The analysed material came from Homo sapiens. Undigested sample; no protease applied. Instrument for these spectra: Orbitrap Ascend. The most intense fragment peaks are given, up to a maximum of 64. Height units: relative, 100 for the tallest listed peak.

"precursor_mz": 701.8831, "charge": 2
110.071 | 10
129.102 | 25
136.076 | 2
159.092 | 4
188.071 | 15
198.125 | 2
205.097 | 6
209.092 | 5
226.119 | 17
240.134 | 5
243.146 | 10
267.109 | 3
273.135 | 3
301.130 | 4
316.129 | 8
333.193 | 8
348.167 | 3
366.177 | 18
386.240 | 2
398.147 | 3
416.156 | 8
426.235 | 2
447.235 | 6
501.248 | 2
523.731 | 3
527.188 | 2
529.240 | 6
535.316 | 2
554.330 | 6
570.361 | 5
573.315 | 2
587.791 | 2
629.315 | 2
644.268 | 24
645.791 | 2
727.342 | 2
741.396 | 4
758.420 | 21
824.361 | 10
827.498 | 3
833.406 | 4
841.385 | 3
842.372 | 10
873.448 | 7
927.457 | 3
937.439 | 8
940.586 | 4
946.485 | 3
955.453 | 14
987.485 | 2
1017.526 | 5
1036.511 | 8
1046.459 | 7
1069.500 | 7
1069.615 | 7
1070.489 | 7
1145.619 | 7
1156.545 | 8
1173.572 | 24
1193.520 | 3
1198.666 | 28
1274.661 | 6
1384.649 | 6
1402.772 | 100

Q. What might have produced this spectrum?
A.
1) KEKAIKELEEW: 99%

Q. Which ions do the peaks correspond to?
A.
Imm-W: 159.09
y1: 205.10
b2-H2O: 240.13
y2-H2O: 316.13
b3: 386.24
b9 2+: 535.32
b5: 570.36
y9 2+: 573.32
y10-NH3 2+: 629.32
b7: 827.50
y6: 833.41
b8: 940.59
y7: 946.49
y8: 1017.53
b9: 1069.62
y9: 1145.62
b10: 1198.67
y10: 1274.66
Apparently also in the isolation window: VEHYDPTINKW, 2+, precursor 701.34. Ions: y2 333.19, b3 366.18, y3 447.24, b4 529.24, b5 644.27, y6 758.42, b7 842.37, y7 873.45, b8 955.45, y8 1036.51, b9 1069.50, y9 1173.57